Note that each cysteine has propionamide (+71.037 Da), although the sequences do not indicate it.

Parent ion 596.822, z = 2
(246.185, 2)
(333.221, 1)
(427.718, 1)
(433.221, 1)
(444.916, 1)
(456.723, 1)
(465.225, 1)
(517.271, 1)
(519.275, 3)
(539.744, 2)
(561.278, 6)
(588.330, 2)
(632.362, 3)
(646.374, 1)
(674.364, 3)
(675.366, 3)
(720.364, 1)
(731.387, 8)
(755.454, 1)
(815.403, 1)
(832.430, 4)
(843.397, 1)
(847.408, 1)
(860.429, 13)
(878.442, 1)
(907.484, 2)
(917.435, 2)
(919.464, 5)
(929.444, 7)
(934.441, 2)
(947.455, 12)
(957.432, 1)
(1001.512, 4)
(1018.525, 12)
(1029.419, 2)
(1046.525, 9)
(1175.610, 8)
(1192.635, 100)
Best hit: REFQLGESVK
Certainty: almost certain, 99%
Alternative assignments: none in contention
Elemental formula: C52H85N15O17; Monoisotopic mass: 1191.6248 Da; Explained intensity: 84%; Bonds covered: 8 of 9; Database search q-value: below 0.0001; Protein: Guanine nucleotide-binding protein subunit alpha-13 (GNA13, Q14344); Organism: Homo sapiens; Measured neutral mass: 1191.629 Da; Stretches of unproven order: R1-E2
Ions assigned:
ion	m/z
y2	246.19
y5	519.28
y6	632.36
y8	907.48
b3	433.22
b4	561.28
b5	674.36
b6	731.39
b7	860.43
b8	947.46
b9	1046.53
y9-H2O	1018.53
b7-NH3	843.40
b8-H2O	929.44
b8-H2O^2	465.23
a7	832.43
a8	919.46
precursor	1192.64

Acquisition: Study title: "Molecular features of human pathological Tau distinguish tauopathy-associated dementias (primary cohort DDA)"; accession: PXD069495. This sample is of Homo sapiens origin. The sample: material: cerebral cortex; clinical group: Alzheimer disease; extract: sarkosyl-insoluble fraction. Protein digestion was performed with trypsin. Data were collected on timsTOF Pro.